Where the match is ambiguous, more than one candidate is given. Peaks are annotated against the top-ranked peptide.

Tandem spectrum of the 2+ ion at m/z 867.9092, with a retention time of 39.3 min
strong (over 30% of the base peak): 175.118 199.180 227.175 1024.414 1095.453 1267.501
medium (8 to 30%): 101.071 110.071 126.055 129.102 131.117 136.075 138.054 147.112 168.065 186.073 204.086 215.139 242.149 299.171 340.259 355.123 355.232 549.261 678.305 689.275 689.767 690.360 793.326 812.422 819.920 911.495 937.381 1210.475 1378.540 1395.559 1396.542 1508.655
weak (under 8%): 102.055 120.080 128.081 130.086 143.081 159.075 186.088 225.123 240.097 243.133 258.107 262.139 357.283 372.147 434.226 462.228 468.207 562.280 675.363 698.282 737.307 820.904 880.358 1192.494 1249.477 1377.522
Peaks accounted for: 175.118 [y1 +R]; 462.228 [y4 +SAE]; 549.261 [y5 +S]; 678.305 [y6 +E]; 793.326 [y7 +D]; 880.358 [y8 +S]; 937.381 [y9 +G]; 1024.414 [y10 +S]; 1095.453 [y11 +A]; 1210.475 [y12 +N(deam)]; 1267.501 [y13 +G]; 1395.559 [y14 +Q]; 698.282 [y14²⁺]; 1508.655 [y15 +I]; 227.175 [b2 +IL]; 340.259 [b3 +I]; 1249.477 [y13-H2O]; 1378.540 [y14-NH3]; 689.275 [y14-H2O²⁺]; 689.767 [y14-NH3²⁺]; 199.180 [a2]; 159.075 [internal-AS]; 186.088 [internal-QG]; 242.149 [internal-IQ]; 299.171 [internal-IQG]; 355.232 [internal-LIQ]; 101.071 [imm Q]; 102.055 [imm E]
Candidates:
- ILIQGN(deam)ASGSDESSAER: confident
Mods: deamidation on N6 | Theoretical neutral mass: 1733.8068 Da | Backbone bonds with an ion: 13 of 16 | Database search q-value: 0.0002 | Observed mass: 1733.804 Da | Residues whose order the peaks leave open: S14-E16

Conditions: The sample material stems from Drosophila melanogaster. Protein cleavage by trypsin. MS/MS on Q Exactive, fragmentation by HCD.